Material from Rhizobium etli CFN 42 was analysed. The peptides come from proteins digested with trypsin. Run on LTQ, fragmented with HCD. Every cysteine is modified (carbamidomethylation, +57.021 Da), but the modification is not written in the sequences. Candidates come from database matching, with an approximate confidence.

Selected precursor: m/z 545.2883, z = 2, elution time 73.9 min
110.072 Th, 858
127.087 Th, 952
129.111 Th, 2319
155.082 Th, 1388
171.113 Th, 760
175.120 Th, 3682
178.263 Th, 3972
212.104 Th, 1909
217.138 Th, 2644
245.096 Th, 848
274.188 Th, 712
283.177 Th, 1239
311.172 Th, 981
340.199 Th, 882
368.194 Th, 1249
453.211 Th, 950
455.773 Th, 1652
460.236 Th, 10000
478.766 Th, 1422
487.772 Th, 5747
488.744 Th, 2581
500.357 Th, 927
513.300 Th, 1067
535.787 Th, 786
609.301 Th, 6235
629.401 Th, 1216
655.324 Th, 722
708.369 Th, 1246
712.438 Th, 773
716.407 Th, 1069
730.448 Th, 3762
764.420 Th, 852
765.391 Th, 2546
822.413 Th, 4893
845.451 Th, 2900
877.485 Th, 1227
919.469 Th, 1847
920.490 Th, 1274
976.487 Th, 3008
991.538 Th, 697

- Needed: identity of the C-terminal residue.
  R, arginine.

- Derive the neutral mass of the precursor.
  1088.562 Da. Working: subtract the proton mass 1.00728 from the m/z, then multiply by 2.

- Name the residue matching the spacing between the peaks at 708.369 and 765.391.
  They sit 57.022 apart, and that matches glycine (G) (residue mass 57.021).

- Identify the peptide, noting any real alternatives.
  IGPGGVGVYDR, probability 0.99

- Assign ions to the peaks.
  internal GP-CO = 127.087, internal GP = 155.082, b2+ = 171.113, y1+ = 175.120, internal GPG = 212.104, internal PGGV = 311.172, internal PGGVG = 368.194, y3+ = 453.211, y9++ = 460.236, y10++ = 488.744, y5+ = 609.301, y6+ = 708.369, y7+ = 765.391, y8+ = 822.413, y9+ = 919.469, y10+ = 976.487

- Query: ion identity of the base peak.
  Peak at m/z 460.236, assigned y9++: the last 9 residues (PGGVGVYDR), charge 2+.